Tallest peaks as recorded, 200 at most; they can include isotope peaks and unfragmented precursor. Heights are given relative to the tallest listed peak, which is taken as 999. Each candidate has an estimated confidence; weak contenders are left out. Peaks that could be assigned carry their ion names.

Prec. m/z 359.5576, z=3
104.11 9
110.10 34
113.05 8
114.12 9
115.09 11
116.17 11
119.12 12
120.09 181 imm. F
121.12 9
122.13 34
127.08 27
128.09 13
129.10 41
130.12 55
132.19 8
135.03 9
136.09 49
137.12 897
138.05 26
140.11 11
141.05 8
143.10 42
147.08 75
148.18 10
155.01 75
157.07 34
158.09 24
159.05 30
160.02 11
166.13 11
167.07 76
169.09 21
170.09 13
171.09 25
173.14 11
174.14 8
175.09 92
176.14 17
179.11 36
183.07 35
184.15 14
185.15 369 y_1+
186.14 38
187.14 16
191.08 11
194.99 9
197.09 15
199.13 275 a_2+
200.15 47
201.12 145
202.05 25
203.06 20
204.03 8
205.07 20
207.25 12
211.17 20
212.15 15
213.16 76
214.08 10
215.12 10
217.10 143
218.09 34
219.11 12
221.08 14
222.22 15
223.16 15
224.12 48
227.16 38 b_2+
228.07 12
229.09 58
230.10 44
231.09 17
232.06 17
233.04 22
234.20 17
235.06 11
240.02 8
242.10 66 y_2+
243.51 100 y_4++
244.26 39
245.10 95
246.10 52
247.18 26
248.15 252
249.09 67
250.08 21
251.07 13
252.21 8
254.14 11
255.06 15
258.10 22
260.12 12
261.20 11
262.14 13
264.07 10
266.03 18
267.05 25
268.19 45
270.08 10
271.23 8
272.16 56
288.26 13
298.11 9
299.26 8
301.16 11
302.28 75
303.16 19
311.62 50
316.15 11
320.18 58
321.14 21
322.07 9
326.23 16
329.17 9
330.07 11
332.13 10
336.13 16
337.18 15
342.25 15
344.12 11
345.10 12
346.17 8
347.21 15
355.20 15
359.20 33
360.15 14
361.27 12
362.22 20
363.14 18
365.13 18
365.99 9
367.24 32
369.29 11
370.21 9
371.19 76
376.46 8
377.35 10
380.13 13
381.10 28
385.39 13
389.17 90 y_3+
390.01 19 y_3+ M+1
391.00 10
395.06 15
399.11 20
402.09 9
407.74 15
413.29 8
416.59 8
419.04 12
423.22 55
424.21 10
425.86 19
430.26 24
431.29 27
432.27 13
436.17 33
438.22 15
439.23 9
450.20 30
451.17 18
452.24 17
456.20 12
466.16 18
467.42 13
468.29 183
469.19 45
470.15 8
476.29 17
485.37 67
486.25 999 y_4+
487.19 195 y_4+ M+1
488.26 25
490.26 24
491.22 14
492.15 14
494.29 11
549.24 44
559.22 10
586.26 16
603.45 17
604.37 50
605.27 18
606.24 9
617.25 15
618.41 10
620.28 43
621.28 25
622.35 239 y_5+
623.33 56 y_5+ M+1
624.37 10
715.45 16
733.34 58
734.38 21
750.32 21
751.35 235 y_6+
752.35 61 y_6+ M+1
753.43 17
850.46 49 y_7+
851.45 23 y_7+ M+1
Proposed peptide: IIVEK[Label:13C(6)15N(2)]PFGR[Label:13C(6)15N(4)]
ID confidence: 99%
Molecular formula: C38[13C]12H83N7[15N]6O12
Calculated monoisotopic mass: 1075.6509 Da
Matched intensity: 34%
Bonds covered: 7 of 8
Protein match: Glucose-6-phosphate 1-dehydrogenase (G6PD, P11413)
Protein positions: 167-175
Neutral mass: 1075.651 Da
Residues the ladder does not order: none

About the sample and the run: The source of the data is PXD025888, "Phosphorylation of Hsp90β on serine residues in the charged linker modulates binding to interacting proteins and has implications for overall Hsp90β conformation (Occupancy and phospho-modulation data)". Species: Homo sapiens. Instrument of acquisition: Orbitrap Fusion. Fragments were measured at unit resolution, so match them within 0.5 m/z.